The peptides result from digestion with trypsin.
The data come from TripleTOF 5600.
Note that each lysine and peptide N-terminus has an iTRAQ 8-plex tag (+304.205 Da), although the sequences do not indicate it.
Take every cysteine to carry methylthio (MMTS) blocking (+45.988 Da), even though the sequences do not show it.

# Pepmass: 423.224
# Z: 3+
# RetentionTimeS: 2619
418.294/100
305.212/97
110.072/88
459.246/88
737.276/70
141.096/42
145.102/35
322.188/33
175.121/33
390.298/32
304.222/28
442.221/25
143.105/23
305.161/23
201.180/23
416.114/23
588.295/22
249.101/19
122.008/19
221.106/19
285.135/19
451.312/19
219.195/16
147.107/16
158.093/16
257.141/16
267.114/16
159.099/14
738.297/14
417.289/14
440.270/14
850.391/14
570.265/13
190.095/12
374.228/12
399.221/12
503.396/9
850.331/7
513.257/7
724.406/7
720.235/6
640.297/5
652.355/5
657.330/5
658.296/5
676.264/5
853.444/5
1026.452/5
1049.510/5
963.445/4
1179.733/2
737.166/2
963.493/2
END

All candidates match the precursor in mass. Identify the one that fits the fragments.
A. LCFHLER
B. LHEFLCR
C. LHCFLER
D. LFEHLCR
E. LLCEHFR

Candidate E. Matched b and y ions per candidate: 2 for A, 2 for B, 2 for C, 2 for D and 6 for E.

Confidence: very strong
Peak annotations:
418.294 b1
305.212 tag ion
110.072 immonium H
459.246 y3
737.276 y5
322.188 y2
175.121 y1
390.298 a1
442.221 y3-17
305.161 y2-17
588.295 y4
285.135 int HF
158.093 y1-17
257.141 int HF-28